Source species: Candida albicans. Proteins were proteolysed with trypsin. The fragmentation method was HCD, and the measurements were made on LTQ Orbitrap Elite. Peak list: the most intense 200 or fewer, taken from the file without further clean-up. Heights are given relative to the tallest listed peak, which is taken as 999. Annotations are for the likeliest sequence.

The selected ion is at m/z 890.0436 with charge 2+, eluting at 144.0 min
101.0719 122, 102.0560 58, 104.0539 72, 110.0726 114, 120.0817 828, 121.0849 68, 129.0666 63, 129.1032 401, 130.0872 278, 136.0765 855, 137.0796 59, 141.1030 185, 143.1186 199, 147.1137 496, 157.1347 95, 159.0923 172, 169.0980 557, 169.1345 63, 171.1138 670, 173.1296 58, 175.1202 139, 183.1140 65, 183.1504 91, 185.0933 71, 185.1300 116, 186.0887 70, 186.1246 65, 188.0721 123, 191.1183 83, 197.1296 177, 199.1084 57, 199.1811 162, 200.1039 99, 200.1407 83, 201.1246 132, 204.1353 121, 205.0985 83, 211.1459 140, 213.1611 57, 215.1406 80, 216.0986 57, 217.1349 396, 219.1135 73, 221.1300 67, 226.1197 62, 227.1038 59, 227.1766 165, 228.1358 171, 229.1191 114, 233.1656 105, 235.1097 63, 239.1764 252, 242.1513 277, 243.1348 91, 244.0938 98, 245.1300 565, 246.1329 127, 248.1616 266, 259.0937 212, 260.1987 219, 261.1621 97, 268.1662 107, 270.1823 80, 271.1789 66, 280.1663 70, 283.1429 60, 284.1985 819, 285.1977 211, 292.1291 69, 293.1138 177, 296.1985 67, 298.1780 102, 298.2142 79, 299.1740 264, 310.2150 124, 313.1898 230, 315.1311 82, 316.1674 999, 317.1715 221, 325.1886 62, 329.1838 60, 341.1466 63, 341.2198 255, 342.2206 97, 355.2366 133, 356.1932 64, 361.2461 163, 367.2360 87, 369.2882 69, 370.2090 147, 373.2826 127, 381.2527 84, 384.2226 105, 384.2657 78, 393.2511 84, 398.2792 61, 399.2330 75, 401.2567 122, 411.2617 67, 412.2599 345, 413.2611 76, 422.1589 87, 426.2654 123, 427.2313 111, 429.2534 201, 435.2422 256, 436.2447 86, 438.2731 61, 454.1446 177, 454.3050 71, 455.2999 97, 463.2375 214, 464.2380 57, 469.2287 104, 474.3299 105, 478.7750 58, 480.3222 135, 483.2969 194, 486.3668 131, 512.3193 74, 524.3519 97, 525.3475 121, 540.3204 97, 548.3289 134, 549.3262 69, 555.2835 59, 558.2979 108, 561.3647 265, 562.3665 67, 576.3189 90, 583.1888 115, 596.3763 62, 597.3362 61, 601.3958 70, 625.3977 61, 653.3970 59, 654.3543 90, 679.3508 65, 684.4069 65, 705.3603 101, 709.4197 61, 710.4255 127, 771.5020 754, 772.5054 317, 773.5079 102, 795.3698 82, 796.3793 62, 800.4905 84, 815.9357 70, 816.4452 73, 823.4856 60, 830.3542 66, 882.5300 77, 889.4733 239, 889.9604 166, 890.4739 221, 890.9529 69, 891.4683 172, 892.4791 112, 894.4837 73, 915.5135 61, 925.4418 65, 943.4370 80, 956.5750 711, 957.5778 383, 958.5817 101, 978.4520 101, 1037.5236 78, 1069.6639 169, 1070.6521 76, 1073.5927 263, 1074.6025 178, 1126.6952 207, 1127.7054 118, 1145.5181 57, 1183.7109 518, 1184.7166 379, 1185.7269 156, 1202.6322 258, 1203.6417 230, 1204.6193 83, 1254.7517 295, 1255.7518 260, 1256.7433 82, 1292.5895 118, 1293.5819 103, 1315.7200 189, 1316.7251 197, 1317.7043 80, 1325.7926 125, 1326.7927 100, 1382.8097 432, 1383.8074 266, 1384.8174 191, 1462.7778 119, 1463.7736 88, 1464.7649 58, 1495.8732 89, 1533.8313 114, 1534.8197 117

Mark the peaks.
- y1 +K, 147.11
- y2 +T, 248.16
- y3 +L, 361.25
- y4 +L, 474.33
- y5 +S, 561.36
- y7 +PL, 771.50
- y9 +GQ, 956.58
- y10 +I, 1069.66
- y11 +G, 1126.70
- y12 +G, 1183.71
- y13 +A, 1254.75
- y14 +A, 1325.79
- y15 +G, 1382.81
- b2 +VA, 171.11
- b3 +I, 284.20
- b5 +LG, 454.31
- b6 +A, 525.35
- b7 +A, 596.38
- b8 +G, 653.40
- b9 +G, 710.43
- y1-H2O, 129.10
- y1-NH3, 130.09
- y8-NH3, 882.53
- a2, 143.12
- AGG internal, 186.09
- GAA internal, 200.10
- GGI internal, 228.14
- LGA internal, 242.15
- PLS-H2O internal, 280.17
- GQP internal, 283.14
- PLS internal, 298.18
- AIL internal, 298.21
- IGQ internal, 299.17
- LGAA internal, 313.19
- AILG internal, 355.24
- GIGQ internal, 356.19
- PLSL internal, 411.26
- PLSLLT internal, 625.40
- Imm-Q, 101.07
- y5 13C, 562.37
- y7 13C, 772.51
- y7 13C2, 773.51
- y9 13C, 957.58
- y9 13C2, 958.58
- y11 13C, 1127.71
- y12 13C, 1184.72
- y12 13C2, 1185.73
- y13 13C, 1255.75
- y14 13C, 1326.79
- y15 13C, 1383.81
- y15 13C2, 1384.82

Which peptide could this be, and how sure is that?
* VAILGAAGGIGQPLSLLTK	0.99

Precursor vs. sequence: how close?
Compared with the calculated m/z (890.0406), the error amounts to +3.4 ppm.

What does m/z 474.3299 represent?
Ion: y4. m/z: 474.3299. Corresponds to the last 4 residues (LLTK), charge 1+.

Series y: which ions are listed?
y1, y2, y3, y4, y5, y7, y9, y10, y11, y12, y13, y14 and y15.

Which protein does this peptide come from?
Malate dehydrogenase, cytoplasmic (MDH1, P83778), residues 4 to 22.